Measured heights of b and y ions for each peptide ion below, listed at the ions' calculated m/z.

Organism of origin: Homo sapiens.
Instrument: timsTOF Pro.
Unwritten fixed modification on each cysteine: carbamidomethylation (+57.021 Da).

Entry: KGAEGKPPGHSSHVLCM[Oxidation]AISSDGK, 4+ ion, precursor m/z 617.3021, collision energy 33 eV
319.161[92%] <y3>
406.193[59%] <y4>
493.225[83%] <y5>
571.320[92%] <b6>
606.309[98%] <y6>
635.818[100%] <b13++>
677.346[77%] <y7>
741.894[48%] <b15++>
984.412[24%] <y9>
1046.538[11%] <b11>
1097.497[39%] <y10>

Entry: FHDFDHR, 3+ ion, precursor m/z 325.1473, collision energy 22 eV
285.135[27%] <b2>
287.640[35%] <y4++>
312.178[100%] <y2>
345.154[24%] <y5++>
400.162[29%] <b3>
413.683[23%] <y6++>
427.205[15%] <y3>
574.273[19%] <y4>
689.300[27%] <y5>

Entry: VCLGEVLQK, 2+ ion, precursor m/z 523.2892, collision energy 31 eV
260.106[97%] <b2>
275.171[100%] <y2>
388.255[72%] <y3>
487.324[47%] <y4>
559.254[42%] <b5>
616.366[52%] <y5>
673.388[63%] <y6>
771.407[71%] <b7>
786.472[68%] <y7>
946.503[35%] <y8>

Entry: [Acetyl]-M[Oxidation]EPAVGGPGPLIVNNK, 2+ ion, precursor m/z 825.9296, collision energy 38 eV
319.096[68%] <b2>
375.199[52%] <y3>
416.149[100%] <b3>
474.267[74%] <y4>
487.186[80%] <b4>
586.254[72%] <b5>
587.351[33%] <y5>
643.276[29%] <b6>
797.350[14%] <b8>
797.488[65%] <y7>
854.371[32%] <b9>
951.562[33%] <y9>
1008.584[99%] <y10>
1065.605[42%] <y11>
1164.674[16%] <y12>
1332.763[14%] <y14>